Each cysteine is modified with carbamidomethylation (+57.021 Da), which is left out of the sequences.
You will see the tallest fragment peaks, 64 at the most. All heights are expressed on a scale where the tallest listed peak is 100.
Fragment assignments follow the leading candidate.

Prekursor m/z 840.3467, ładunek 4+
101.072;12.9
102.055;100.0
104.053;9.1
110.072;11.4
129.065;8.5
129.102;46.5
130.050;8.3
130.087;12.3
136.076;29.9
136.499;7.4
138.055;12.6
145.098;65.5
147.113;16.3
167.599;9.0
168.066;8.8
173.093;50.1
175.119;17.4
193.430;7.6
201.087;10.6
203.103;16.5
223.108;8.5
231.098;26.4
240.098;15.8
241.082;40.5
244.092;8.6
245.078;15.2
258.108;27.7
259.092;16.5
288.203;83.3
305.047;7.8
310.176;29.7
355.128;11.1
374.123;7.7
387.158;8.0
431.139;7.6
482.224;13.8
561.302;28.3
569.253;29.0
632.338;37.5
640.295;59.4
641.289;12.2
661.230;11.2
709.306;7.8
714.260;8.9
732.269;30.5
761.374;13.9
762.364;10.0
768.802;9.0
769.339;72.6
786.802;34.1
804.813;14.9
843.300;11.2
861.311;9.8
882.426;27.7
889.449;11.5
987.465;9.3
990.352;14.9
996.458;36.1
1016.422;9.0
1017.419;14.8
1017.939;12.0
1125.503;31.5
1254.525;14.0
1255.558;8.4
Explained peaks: 101.072 is immonium Q | 102.055 is immonium E | 129.102 is y1-H2O | 130.087 is y1-NH3 | 136.076 is immonium Y | 147.113 is y1 | 310.176 is y2 | 431.139 is internal EGDE | 482.224 is y4 | 569.253 is y5 | 640.295 is y6 | 769.339 is y7 | 882.426 is y8 | 996.458 is y9 | 1125.503 is y10 | 1254.525 is y11
First choice: WESYYKTEGDEEAEEEQEENLEASGDYK picked at isotope +1 (0.65) or WESYYKTEGDEEAEEEQ[Deamidated]EENLEASGDYK (0.25)
The extra dalton could be deamidation or an isotope peak.
Observed mass: 3357.358 Da (M+1 peak)

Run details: Material from Homo sapiens was analysed. Experimental condition: material: kidney tissue; method: LC-MS/MS, Q Exactive HF. Peptide fragmentation: HCD.